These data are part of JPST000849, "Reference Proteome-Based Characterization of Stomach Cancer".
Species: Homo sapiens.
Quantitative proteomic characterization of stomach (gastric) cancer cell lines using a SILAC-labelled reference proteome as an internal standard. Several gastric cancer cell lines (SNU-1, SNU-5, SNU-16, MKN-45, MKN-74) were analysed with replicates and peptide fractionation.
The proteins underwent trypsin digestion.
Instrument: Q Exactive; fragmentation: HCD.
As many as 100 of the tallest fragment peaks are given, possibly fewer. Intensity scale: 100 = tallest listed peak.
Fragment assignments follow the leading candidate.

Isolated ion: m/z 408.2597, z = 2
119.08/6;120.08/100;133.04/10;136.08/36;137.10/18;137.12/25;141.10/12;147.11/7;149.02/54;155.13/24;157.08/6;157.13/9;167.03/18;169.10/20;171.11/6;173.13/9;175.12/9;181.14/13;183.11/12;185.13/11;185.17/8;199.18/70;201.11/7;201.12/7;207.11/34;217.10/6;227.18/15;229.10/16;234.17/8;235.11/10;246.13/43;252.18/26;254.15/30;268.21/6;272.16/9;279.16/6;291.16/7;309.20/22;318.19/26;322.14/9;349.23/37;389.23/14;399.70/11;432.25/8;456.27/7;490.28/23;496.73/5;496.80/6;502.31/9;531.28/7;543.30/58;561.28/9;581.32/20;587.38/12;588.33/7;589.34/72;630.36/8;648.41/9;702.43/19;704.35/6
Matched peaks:
ion	m/z
imm Y	136.08
y1-18	137.12
y1	155.13
a2	199.18
b2	227.18
int VTA-18	254.15
int VTA	272.16
y2	318.19
y3	389.23
y4	490.28
y5	589.34
y6	702.43
Call: IIVTAYK(+8)
Confidence in the match: high
Mods: a heavy SILAC label on K7
Share of listed intensity explained: 33%
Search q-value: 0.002
From protein: Retinoblastoma-associated protein (RB1, P06400)
Protein positions: 723-729
Taxon: Homo sapiens
Observed mass: 814.505 Da